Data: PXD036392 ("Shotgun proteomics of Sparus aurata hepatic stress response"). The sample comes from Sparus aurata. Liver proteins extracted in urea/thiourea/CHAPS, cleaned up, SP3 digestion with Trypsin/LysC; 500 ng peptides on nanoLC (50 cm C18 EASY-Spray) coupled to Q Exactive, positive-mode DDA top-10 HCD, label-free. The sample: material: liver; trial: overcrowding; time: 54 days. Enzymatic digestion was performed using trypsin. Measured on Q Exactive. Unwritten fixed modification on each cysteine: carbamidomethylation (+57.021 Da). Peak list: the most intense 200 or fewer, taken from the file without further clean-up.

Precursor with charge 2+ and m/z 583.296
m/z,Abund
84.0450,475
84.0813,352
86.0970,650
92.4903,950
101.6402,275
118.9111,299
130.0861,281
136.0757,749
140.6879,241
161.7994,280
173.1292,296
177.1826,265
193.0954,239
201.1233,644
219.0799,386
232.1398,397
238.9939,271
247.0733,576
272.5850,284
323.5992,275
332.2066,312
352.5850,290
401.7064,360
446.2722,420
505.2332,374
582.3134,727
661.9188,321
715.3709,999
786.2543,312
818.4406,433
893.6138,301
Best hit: VTYSPIGTDGR
Confidence: high
PTMs: none | Molecular formula: C50H80N14O18 | Calculated mass: 1164.5775 Da | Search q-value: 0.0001 | Measured neutral mass: 1164.577 Da
Annotated peaks: [(232.1398, "y2"), (505.2332, "y5"), (715.3709, "y7"), (401.7064, "y8++"), (201.1233, "b2"), (173.1292, "a2"), (86.0970, "imm L/I"), (136.0757, "imm Y")]